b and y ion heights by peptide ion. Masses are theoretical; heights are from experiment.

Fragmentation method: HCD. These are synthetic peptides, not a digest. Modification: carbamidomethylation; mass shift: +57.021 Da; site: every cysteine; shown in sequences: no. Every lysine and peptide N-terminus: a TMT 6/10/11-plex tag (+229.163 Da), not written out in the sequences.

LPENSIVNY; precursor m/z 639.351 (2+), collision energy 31
#1 182.081 90 y1
#2 296.124 230 y2
#3 343.254 180 b1
#4 395.193 30 y3
#5 569.350 120 b3
#6 683.393 180 b4
#7 770.425 1000 b5
#8 883.509 810 b6
#9 982.577 520 b7
#10 1096.620 50 b8

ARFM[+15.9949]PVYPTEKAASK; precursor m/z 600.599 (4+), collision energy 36
#1 229.158 67 b2++
#2 376.210 67 b4++
#3 376.276 67 y1
#4 430.599 133 y8+++
#5 463.308 133 y2
#6 474.270 200 b6++
#7 481.824 200 y5++
#8 534.345 200 y3
#9 546.345 133 y6++
#10 555.802 133 b7++
#11 596.869 267 y7++
#12 605.382 200 y4
#13 645.395 1000 y8++
#14 726.927 333 y9++
#15 824.987 67 y11++

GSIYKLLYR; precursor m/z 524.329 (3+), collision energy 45
#1 175.119 850 y1
#2 287.192 100 b1
#3 338.182 130 y2
#4 374.224 330 b2
#5 451.266 100 y3
#6 461.308 20 y5++
#7 487.308 460 b3
#8 504.318 1000 b5++
#9 542.839 40 y6++
#10 560.860 310 b6++
#11 564.350 120 y4
#12 599.381 20 y7++
#13 617.402 70 b7++
#14 642.898 30 y8++
#15 650.371 240 b4
#16 698.934 70 b8++
#17 921.608 30 y5
#18 1084.672 40 y6
#19 1197.756 10 y7

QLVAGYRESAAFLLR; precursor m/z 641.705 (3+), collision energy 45
#1 120.081 650 imm F
#2 175.119 1000 y1
#3 288.203 90 y2
#4 358.229 600 b1
#5 401.287 70 y3
#6 471.313 520 b2
#7 509.306 30 b7++
#8 548.355 60 y4
#9 570.381 350 b3
#10 573.827 20 b8++
#11 617.343 60 b9++
#12 619.393 90 y5
#13 641.418 220 b4
#14 652.862 170 b10++
#15 677.367 30 y12++
#16 688.380 210 b11++
#17 690.430 80 y6
#18 698.440 250 b5
#19 726.902 30 y13++
#20 761.914 70 b12++
#21 777.462 220 y7
#22 783.444 30 y14++
#23 818.456 10 b13++
#24 861.503 70 b6
#25 906.504 160 y8
#26 1375.753 20 b11
#27 1452.796 40 y13

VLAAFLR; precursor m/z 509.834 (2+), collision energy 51
#1 175.119 770 y1
#2 288.203 100 y2
#3 329.239 580 b1
#4 435.271 40 y3
#5 442.323 680 b2
#6 506.309 40 y4
#7 513.360 1000 b3
#8 577.346 50 y5
#9 584.397 390 b4
#10 690.430 50 y6
#11 731.465 20 b5

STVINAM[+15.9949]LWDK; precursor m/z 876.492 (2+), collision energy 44
#1 317.202 310 b1
#2 376.276 1000 y1
#3 418.250 760 b2
#4 491.303 240 y2
#5 517.318 740 b3
#6 630.402 390 b4
#7 677.382 180 y3
#8 744.445 360 b5
#9 790.466 90 y4
#10 815.482 270 b6
#11 962.518 20 b7

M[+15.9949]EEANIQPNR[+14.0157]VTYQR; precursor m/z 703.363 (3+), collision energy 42
#1 175.119 1000 y1
#2 303.178 120 y2
#3 377.206 40 b1
#4 466.241 130 y3
#5 506.248 110 b2
#6 524.288 100 y8++
#7 567.289 310 y4
#8 588.318 40 y9++
#9 635.291 90 b3
#10 666.357 260 y5
#11 706.328 80 b4
#12 737.400 140 y12++
#13 801.921 90 y13++
#14 820.371 240 b5
#15 866.442 100 y14++
#16 903.456 30 b13++
#17 933.455 60 b6

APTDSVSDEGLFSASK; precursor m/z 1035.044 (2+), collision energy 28
#1 301.207 840 b1
#2 376.276 170 y1
#3 398.260 30 b2
#4 463.308 230 y2
#5 499.308 40 b3
#6 534.345 100 y3
#7 614.335 1000 b4
#8 621.377 220 y4
#9 701.367 70 b5
#10 768.445 190 y5
#11 800.435 190 b6
#12 881.529 50 y6
#13 884.944 460 y15++
#14 887.467 60 b7
#15 938.551 270 y7
#16 1002.494 430 b8
#17 1067.593 390 y8
#18 1131.537 120 b9
#19 1182.620 80 y9
#20 1188.558 30 b10
#21 1269.652 250 y10
#22 1301.642 80 b11
#23 1368.721 60 y11
#24 1455.753 550 y12
#25 1606.780 40 b14
#26 1768.880 180 y15

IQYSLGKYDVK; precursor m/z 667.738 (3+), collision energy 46
#1 343.254 890 b1
#2 376.276 670 y1
#3 471.313 970 b2
#4 475.344 1000 y2
#5 555.850 40 y5++
#6 584.361 50 y6++
#7 590.371 260 y3
#8 624.889 40 b7++
#9 634.376 360 b3
#10 640.903 40 y7++
#11 684.419 60 y8++
#12 721.408 440 b4
#13 753.434 300 y4
#14 763.935 130 b9++
#15 765.950 30 y9++
#16 829.980 30 y10++
#17 834.492 160 b5
#18 891.514 180 b6
#19 1367.830 30 y8

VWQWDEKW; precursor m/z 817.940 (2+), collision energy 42
#1 329.239 1000 b1
#2 515.318 480 b2
#3 562.355 410 y2
#4 643.377 540 b3
#5 691.398 550 y3
#6 806.425 350 y4
#7 829.456 110 b4
#8 944.483 500 b5
#9 992.504 300 y5
#10 1073.525 130 b6
#11 1120.562 180 y6
#12 1306.642 170 y7

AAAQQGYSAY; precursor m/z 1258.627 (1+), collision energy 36
#1 182.081 30 y1
#2 301.207 660 b1
#3 372.244 1000 b2
#4 443.282 920 b3
#5 571.340 890 b4
#6 699.399 510 b5
#7 756.420 540 b6
#8 919.484 250 b7
#9 1006.516 170 b8
#10 1077.553 30 b9

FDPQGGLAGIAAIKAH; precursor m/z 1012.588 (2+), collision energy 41
#1 156.077 100 y1
#2 227.114 40 y2
#3 377.239 210 b1
#4 492.266 1000 b2
#5 584.372 150 y3
#6 589.318 30 b3
#7 697.456 60 y4
#8 717.377 50 b4
#9 768.493 60 y5
#10 774.398 40 b5
#11 831.420 100 b6
#12 839.530 60 y6
#13 899.535 20 b14++
#14 944.504 60 b7
#15 1009.636 30 y8
#16 1015.541 40 b8
#17 1072.562 90 b9
#18 1080.673 20 y9
#19 1185.646 50 b10
#20 1256.684 40 b11
#21 1307.800 30 y12
#22 1327.721 30 b12
#23 1532.911 20 y14

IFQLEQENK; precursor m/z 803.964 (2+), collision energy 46
#1 343.254 1000 b1
#2 376.276 230 y1
#3 490.319 770 y2
#4 618.381 540 b3
#5 619.361 170 y3
#6 731.465 130 b4
#7 747.420 50 y4
#8 860.508 80 b5
#9 876.462 50 y5
#10 988.567 30 b6
#11 989.547 30 y6

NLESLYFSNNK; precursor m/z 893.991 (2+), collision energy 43
#1 344.213 1000 b1
#2 376.276 270 y1
#3 457.297 350 b2
#4 490.319 180 y2
#5 586.340 590 b3
#6 604.362 120 y3
#7 673.372 560 b4
#8 691.394 180 y4
#9 786.456 270 b5
#10 838.462 110 y5
#11 949.519 140 b6
#12 1001.525 70 y6
#13 1096.588 40 b7
#14 1114.609 20 y7
#15 1183.620 20 b8
#16 1201.641 30 y8
#17 1297.663 10 b9